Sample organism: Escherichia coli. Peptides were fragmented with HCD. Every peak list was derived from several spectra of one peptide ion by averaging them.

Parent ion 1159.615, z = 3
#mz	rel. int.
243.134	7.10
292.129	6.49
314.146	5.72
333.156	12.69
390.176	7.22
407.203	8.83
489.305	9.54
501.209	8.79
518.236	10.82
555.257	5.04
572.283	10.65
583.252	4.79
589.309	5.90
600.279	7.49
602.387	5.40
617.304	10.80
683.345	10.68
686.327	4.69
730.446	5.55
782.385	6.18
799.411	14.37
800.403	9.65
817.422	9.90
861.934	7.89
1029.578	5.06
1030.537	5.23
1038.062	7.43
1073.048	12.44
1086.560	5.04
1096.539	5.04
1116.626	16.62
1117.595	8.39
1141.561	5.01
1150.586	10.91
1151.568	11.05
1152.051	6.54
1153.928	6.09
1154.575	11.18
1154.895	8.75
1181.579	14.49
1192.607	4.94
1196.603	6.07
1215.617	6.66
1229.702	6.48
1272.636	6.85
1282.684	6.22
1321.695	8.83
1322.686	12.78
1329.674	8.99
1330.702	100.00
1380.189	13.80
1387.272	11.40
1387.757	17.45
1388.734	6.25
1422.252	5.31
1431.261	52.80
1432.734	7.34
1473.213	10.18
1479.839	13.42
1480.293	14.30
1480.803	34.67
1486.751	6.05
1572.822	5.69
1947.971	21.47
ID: FGQGQVSLPGGC(+57.02)TIGARPVDLHISGLEQLGATIK
Probability correct: 90%
PTMs: carbamidomethylation on C12
Monoisotopic mass: 3475.8246 Da
Matched intensity: 55%
Bonds covered: 14 of 33
Protein match: UDP-N-acetylglucosamine 1-carboxyvinyltransferase (murA, P0A749)
Order not fixed by the main ion series: F1-Q3, P9-I14, G15-D20, L21-H22, G25-E27, G30-K34
Fragment matches: 243.134: LE internal; 314.146: QGQ internal; 333.156: b3+; 390.176: b4+; 489.305: y5+; 501.209: b5-NH3+; 518.236: b5+; 589.309: a6+; 600.279: b6-NH3+; 602.387: y6+; 617.304: b6+; 686.327: b7-H2O+; 730.446: y7+; 799.411: b8-H2O+; 800.403: b8-NH3+; 817.422: b8+; 1029.578: y10+; 1038.062: y20++; 1116.626: y11+; 1153.928: p-NH3+++; 1215.617: b24-H2O++; 1229.702: y12+; 1321.695: y26-H2O++; 1330.702: y26++; 1387.272: y27++; 1387.757: y27++ M+1; 1422.252: y28-NH3++; 1479.839: y14+; 1480.293: y29++; 1480.803: y29++ M+1; 1572.822: y31++